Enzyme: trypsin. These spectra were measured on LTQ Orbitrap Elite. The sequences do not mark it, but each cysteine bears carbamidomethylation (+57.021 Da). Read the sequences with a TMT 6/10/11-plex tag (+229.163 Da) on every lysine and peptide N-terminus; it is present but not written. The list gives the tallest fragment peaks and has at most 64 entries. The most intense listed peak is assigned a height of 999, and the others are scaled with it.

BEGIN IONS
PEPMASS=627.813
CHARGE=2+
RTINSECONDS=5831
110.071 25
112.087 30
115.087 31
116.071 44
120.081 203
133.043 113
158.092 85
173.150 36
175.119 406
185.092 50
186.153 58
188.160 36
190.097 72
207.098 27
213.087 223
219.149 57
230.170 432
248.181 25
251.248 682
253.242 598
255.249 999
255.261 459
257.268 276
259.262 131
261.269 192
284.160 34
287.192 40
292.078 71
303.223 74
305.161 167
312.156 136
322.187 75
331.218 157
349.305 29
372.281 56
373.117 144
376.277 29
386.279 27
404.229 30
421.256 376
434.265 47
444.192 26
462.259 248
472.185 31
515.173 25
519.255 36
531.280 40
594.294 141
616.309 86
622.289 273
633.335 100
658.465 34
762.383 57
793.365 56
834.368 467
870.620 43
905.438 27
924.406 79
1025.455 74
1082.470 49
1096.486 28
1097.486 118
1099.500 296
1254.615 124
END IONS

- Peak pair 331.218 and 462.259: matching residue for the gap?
  A gap of 131.041 fits methionine (M), residue mass 131.040.

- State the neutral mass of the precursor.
  1253.611 Da, obtained as 2 × (m/z − 1.00728).

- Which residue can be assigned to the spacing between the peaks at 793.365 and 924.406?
  The spacing comes out at 131.041. That corresponds to methionine (M), residue mass 131.040.

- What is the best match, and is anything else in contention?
  TMCPDVFR - 99%

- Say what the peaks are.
  - 112.087: imm(R-NH3)
- 120.081: imm(F)
- 133.043: imm(C(cam))
- 158.092: y(1)-NH3
- 175.119: y(1)
- 230.170: intact tag
- 303.223: a(1)
- 305.161: y(2)-NH3
- 312.156: internal PDV
- 322.187: y(2)
- 331.218: b(1)
- 373.117: internal CPD
- 404.229: y(3)-NH3
- 421.256: y(3)
- 434.265: a(2)
- 462.259: b(2)
- 472.185: internal CPDV
- 519.255: y(4)-NH3
- 594.294: a(3)
- 616.309: y(5)-NH3
- 622.289: b(3)
- 633.335: y(5)
- 793.365: y(6)
- 834.368: b(5)
- 924.406: y(7)
- 1254.615: parent

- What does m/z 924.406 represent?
  mz=924.406; ion=y(7); description=the last 7 residues (MCPDVFR), charge 1+

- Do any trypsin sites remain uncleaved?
  Missed cleavages: none.